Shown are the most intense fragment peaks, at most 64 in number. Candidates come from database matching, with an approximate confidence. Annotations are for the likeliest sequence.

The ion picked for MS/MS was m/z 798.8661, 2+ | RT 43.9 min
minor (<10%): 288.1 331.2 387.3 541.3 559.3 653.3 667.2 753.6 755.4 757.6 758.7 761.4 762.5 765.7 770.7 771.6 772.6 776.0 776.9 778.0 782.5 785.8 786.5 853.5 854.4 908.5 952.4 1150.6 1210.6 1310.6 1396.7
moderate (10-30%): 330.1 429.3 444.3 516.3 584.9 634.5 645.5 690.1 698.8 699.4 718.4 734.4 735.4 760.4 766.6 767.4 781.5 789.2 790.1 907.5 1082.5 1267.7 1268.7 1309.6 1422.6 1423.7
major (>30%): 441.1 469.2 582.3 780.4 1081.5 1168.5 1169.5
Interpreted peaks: 288.1 [y2 +IR], 387.3 [y3 +V], 645.5 [y5 +EE], 760.4 [y6 +D], 907.5 [y7 +M[+15.9949]], 1081.5 [y8 +C[+71.0371]], 541.3 [y8 2+], 1168.5 [y9 +S], 584.9 [y9 2+], 1267.7 [y10 +V], 634.5 [y10 2+], 1396.7 [y11 +E], 698.8 [y11 2+], 755.4 [y12 2+ +L], 330.1 [b3 +SLE], 429.3 [b4 +V], 952.4 [b8], 1210.6 [b10 +EE], 1309.6 [b11 +V], 1422.6 [b12 +I], 1150.6 [y9-H2O], 516.3 [b5 or y4], 761.4 [y6 M+1], 908.5 [y7 M+1], 1082.5 [y8 M+1], 1169.5 [y9 M+1], 1268.7 [y10 M+1], 1310.6 [b11 M+1], 1423.7 [b12 M+1]
Possible identities: {"SLEVSC[+71.0371]M[+15.9949]DEEVIR": "99%"}
Mods: propionamide on C6 and oxidation on M7
Chemical formula: C64H109N17O26S2
Error: +0.3 ppm
Source protein: Formate acetyltransferase (plfB, Q189V5)
Order taken from the database: none

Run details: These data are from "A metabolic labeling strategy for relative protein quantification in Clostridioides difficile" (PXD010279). The sample under study is from Clostridioides difficile 630. The study establishes 15N metabolic labeling for relative protein quantification in Clostridioides difficile 630Δerm. Cytosolic proteomes of cells grown in complex medium (BHI) and two minimal media (CDMM, CDCM), harvested in late exponential and early stationary phase in biological triplicates, were spiked with a 15N-labelled heavy standard and compared with label-free quantification (NSAF, LFQ). Experimental condition: strain: 630Δerm; material: cells; extract: cytosolic protein fraction; medium: brain heart infusion (BHI) complex medium; time: late exponential phase; internal standard: 15N-labelled cells grown on 15N-CDCM. The protease used was trypsin. Which instrument and fragmentation? LTQ Orbitrap Velos and CID. The fragment scans are low resolution (about ±0.5 m/z).